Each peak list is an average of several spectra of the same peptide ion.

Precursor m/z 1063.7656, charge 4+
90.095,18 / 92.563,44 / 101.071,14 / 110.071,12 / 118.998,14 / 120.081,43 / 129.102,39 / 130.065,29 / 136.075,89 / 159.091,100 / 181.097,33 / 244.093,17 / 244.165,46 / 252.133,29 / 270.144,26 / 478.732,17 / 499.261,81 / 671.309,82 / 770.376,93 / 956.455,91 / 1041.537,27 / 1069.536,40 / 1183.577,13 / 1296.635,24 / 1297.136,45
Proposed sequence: RLGGN[+0.9840]GDVWLNANEYPTAVEFQLTQQTLN[+0.9840]RYPECQPK, 0.45; or RLGGN[+0.9840]GDVWLNAN[+0.9840]EYPTAVEFQLTQQTLNRYPECQPK, 0.10
Same sequence; the site is what is uncertain.
Peak identities for the first candidate: 244.165 (y2); 1296.635 (y22++); 499.261 (b5); 671.309 (b7); 770.376 (b8); 956.455 (b9); 478.732 (b9++); 1069.536 (b10); 1183.577 (b11); 129.102 (y1-H2O); 1041.537 (a10); 244.093 (int NE); 252.133 (int PTA-H2O); 270.144 (int PTA); 101.071 (imm(Q)); 120.081 (imm(F)); 136.075 (imm(Y)); 159.091 (imm(W)); 1297.136 (y22++ 13C)

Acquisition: Source species: Escherichia coli. Fragmentation = HCD.